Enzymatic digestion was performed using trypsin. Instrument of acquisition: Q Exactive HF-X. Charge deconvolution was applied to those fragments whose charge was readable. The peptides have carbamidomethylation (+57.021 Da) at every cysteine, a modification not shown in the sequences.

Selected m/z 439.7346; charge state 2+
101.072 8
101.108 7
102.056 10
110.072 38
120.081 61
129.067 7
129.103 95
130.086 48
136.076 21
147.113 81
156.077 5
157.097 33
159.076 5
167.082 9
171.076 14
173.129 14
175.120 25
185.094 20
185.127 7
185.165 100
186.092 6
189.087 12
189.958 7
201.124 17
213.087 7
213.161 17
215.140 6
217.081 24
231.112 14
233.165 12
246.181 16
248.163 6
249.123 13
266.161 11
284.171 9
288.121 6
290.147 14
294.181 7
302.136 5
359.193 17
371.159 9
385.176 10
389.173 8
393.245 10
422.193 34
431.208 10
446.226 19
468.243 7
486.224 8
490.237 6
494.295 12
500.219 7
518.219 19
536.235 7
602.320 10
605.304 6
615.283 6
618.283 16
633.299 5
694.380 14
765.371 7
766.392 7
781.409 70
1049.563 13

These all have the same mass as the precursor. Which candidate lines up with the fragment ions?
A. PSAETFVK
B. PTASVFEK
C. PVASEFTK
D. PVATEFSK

A fits best. Matched fragment ions of the b and y series: 10 for A, 2 for B, 3 for C and 2 for D.

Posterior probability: 99%
Marked peaks: 101.108 = imm(K); 102.056 = imm(E); 120.081 = imm(F); 129.103 = y1-H2O; 130.086 = y1-NH3; 147.113 = y1; 157.097 = a2; 167.082 = b2-H2O; 185.094 = b2; 246.181 = y2; 288.121 = int(SAE); 302.136 = int(AET); 385.176 = b4; 393.245 = y3; 486.224 = b5; 494.295 = y4; 615.283 = b6-H2O; 633.299 = b6; 694.380 = y6; 781.409 = y7